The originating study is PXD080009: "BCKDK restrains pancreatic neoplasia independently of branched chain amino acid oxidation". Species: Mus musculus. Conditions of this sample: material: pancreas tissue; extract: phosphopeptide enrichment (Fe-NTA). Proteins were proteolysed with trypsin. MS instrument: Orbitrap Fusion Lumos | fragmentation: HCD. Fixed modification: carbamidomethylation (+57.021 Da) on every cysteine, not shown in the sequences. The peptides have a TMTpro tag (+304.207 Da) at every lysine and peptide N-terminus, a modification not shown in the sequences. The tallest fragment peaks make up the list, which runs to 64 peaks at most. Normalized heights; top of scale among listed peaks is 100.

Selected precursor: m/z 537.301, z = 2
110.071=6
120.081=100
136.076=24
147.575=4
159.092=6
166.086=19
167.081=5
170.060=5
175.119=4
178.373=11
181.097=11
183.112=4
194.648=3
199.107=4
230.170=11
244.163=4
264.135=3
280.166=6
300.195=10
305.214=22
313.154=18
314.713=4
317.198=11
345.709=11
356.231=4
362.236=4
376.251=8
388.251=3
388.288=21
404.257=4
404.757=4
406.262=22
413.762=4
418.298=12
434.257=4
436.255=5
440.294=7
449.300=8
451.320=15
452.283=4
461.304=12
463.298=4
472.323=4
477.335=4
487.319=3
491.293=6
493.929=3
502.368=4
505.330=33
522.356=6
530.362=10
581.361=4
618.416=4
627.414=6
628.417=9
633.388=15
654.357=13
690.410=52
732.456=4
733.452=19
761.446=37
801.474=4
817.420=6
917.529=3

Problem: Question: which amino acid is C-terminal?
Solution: It is phenylalanine (F).

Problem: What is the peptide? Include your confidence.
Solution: TVQGAFF
Confidence: 99%

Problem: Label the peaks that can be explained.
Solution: {"120.081": "imm. F", "690.410": "b4", "761.446": "b5", "505.330": "b2", "305.214": "tag ion", "406.262": "b1", "166.086": "y1", "733.452": "a5", "313.154": "y2", "633.388": "b3", "477.335": "a2", "487.319": "b2-H2O"}

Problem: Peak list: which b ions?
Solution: b1, b2, b3, b4 and b5.

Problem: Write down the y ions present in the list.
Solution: y1 and y2.

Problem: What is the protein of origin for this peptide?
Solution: Pregnancy zone protein (Pzp, Q61838), residues 625 to 631.

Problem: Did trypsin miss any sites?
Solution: None present.